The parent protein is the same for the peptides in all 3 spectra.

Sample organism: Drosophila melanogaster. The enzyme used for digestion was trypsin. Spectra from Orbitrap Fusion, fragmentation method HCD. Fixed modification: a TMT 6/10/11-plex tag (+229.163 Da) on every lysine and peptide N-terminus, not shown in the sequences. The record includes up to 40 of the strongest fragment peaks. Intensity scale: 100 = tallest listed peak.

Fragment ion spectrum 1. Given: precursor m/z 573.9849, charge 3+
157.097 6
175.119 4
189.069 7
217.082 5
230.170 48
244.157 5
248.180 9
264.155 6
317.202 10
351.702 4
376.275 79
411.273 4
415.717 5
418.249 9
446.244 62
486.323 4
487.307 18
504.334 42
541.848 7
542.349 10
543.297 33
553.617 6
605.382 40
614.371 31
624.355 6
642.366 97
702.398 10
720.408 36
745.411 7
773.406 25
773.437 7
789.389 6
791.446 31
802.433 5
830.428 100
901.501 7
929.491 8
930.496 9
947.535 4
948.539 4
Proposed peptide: SEPVMGVADTQK - confident
Fragment ions: y1 +K = 376.275, y2 +Q = 504.334, y3 +T = 605.382, y4 +D = 720.408, y5 +A = 791.446, y7 +GV = 947.535, b1 +S = 317.202, b2 +E = 446.244, b3 +P = 543.297, b4 +V = 642.366, b5 +M = 773.406, b6 +G = 830.428, b7 +V = 929.491, y2-18 = 486.323, y2-17 = 487.307, y2-17^2 = 244.157, y4-18 = 702.398, y4-18^2 = 351.702, y5-18 = 773.437, b4-18 = 624.355, a2 = 418.249, a4 = 614.371, a5 = 745.411, a6 = 802.433, a7 = 901.501, int. GV = 157.097, int. MG = 189.069, int. DT = 217.082, cleaved tag = 230.170, b7+i = 930.496, y7+i = 948.539

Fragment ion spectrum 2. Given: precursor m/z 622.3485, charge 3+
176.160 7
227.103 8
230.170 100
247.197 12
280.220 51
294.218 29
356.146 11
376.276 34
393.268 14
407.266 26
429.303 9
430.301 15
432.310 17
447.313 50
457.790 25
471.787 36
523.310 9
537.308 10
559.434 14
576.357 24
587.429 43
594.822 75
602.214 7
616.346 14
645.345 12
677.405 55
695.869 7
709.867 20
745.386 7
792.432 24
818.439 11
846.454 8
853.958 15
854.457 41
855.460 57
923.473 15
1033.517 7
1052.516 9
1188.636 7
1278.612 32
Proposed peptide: KPEEMDTEAK - confident
Fragment ions: y1 +K = 376.276, y2 +A = 447.313, y3 +E = 576.357, y4 +T = 677.405, y5 +D = 792.432, y6 +M = 923.473, y7 +E = 1052.516, y9 +PE = 1278.612, b1 +K = 587.429, b1^2 = 294.218, b3^2 +PE = 407.266, b4^2 +E = 471.787, b5^2 +M = 537.308, b6 +D = 1188.636, b6^2 = 594.822, b7^2 +T = 645.345, b8^2 +E = 709.867, b9^2 +A = 745.386, y2-18 = 429.303, a1 = 559.434, p-18^3 = 616.346, int. PE = 227.103, int. PEE = 356.146, int. PEEMD = 602.214, cleaved tag = 230.170

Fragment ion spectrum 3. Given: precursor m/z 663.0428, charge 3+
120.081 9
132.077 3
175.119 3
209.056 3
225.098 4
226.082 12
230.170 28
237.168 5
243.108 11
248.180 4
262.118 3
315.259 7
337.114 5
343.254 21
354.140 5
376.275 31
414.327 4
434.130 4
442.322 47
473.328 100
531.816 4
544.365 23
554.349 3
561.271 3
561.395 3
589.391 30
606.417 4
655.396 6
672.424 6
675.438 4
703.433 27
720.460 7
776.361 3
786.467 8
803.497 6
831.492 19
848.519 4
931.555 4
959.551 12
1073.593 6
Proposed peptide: LVFNQQNQNQAPK - confident
Fragment ions: y1 +K = 376.275, y2 +P = 473.328, y2^2 = 237.168, y3 +A = 544.365, y4 +Q = 672.424, y5 +N = 786.467, b1 +L = 343.254, b2 +V = 442.322, b3 +F = 589.391, b4 +N = 703.433, b5 +Q = 831.492, b6 +Q = 959.551, b7 +N = 1073.593, y4-17 = 655.396, a1 = 315.259, a2 = 414.327, a3 = 561.395, a4 = 675.438, a5 = 803.497, a6 = 931.555, int. NQ = 243.108, int. FN = 262.118, immonium F = 120.081, cleaved tag = 230.170

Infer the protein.
Stretchin-Mlck, isoform U (Strn-Mlck, A0A0B4KG35).